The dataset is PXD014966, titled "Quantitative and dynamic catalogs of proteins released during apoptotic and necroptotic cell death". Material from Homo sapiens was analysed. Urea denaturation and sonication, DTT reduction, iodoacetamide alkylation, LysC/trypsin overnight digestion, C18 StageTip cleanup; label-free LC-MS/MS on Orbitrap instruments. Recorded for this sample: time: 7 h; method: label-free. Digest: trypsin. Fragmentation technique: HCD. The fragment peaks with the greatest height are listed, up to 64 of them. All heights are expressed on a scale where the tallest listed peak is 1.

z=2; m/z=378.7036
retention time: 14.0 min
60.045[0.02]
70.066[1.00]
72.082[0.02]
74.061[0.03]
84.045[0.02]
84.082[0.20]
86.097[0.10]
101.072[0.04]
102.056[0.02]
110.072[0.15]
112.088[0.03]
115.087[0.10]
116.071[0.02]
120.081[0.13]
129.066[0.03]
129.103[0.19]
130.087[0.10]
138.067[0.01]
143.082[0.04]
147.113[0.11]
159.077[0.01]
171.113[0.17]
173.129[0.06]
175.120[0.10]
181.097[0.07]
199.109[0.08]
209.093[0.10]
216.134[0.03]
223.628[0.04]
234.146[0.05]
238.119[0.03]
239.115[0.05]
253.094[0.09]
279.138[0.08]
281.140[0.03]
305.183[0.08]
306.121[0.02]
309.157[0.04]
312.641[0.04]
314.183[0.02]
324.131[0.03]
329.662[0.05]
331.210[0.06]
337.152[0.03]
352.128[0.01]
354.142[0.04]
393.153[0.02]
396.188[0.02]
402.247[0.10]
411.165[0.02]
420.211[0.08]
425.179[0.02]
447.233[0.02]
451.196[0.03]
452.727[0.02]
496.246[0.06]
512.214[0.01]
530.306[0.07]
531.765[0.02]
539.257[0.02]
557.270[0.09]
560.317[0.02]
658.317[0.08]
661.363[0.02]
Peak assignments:
70.066  P immonium
72.082  V immonium
84.045  E-H2O immonium
102.056  a(1)
112.088  R-NH3 immonium
175.120  y(1)
199.109  a(2)
209.093  b(2)-H2O
314.183  y(7)(2+)
331.210  y(3)
337.152  b(4)-H2O
402.247  y(4)
530.306  y(6)
Putative peptide: EPGAAGVR
Assignment confidence: 95%
Bond coverage: 5 of 7 | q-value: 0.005 | Species: Homo sapiens | Precursor neutral mass: 755.393 Da | Residues the ladder does not order: G3-A4, G6-V7